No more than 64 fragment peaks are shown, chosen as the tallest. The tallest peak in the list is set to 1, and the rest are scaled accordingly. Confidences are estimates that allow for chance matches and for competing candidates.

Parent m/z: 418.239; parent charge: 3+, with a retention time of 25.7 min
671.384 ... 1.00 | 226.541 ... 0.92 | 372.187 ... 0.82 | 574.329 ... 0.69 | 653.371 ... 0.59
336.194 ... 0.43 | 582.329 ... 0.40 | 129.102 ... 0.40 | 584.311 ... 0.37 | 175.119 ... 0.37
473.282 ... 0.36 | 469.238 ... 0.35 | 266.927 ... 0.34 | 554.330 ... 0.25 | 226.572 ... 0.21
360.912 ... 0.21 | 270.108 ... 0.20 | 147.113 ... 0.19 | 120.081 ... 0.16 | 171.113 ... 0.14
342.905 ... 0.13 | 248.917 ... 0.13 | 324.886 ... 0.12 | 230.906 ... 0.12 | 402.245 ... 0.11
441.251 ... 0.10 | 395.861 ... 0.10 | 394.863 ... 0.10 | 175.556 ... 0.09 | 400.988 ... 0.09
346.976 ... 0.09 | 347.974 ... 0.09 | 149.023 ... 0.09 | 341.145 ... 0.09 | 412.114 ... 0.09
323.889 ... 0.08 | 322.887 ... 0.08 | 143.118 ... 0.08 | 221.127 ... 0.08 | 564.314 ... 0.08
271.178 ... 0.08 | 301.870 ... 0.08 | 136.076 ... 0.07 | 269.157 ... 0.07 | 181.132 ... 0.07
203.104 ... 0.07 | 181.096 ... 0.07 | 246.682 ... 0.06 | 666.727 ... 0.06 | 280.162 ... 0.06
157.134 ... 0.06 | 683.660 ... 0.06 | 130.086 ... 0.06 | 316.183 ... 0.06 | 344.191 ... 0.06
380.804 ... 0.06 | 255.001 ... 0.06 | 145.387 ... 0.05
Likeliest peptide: KADGPLPTANIR 0.99
Modifications: none; Theoretical neutral mass: 1251.6935 Da; Bond coverage: 7 of 11; Neutral mass: 1251.695 Da; Stretches of unproven order: K1-G4, N10-I11
Peaks accounted for:
671.384 ... 1.00 y6 | 226.541 ... 0.92 ? | 372.187 ... 0.82 b4 | 574.329 ... 0.69 y5 | 653.371 ... 0.59 y6-H2O
336.194 ... 0.43 y6++ | 582.329 ... 0.40 b6 | 129.102 ... 0.40 ? | 584.311 ... 0.37 ? | 175.119 ... 0.37 y1
473.282 ... 0.36 y4 | 469.238 ... 0.35 b5 | 266.927 ... 0.34 ? | 554.330 ... 0.25 a6 | 226.572 ... 0.21 ?
360.912 ... 0.21 ? | 270.108 ... 0.20 int DGP | 147.113 ... 0.19 ? | 120.081 ... 0.16 ? | 171.113 ... 0.14 ?
342.905 ... 0.13 ? | 248.917 ... 0.13 ? | 324.886 ... 0.12 ? | 230.906 ... 0.12 ? | 402.245 ... 0.11 y3
441.251 ... 0.10 ? | 395.861 ... 0.10 ? | 394.863 ... 0.10 ? | 175.556 ... 0.09 ? | 400.988 ... 0.09 ?
346.976 ... 0.09 ? | 347.974 ... 0.09 ? | 149.023 ... 0.09 ? | 341.145 ... 0.09 int ADGP | 412.114 ... 0.09 ?
323.889 ... 0.08 ? | 322.887 ... 0.08 ? | 143.118 ... 0.08 ? | 221.127 ... 0.08 ? | 564.314 ... 0.08 b6-H2O
271.178 ... 0.08 y2-NH3 | 301.870 ... 0.08 ? | 136.076 ... 0.07 ? | 269.157 ... 0.07 ? | 181.132 ... 0.07 ?
203.104 ... 0.07 ? | 181.096 ... 0.07 ? | 246.682 ... 0.06 ? | 666.727 ... 0.06 ? | 280.162 ... 0.06 ?
157.134 ... 0.06 ? | 683.660 ... 0.06 ? | 130.086 ... 0.06 ? | 316.183 ... 0.06 ? | 344.191 ... 0.06 a4
380.804 ... 0.06 ? | 255.001 ... 0.06 ? | 145.387 ... 0.05 ?

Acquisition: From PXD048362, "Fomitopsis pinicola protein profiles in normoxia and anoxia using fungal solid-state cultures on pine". The sample analysed here came from Fomitopsis pinicola. The peptides come from proteins digested with trypsin. Note that the instrument was Orbitrap Exploris 480.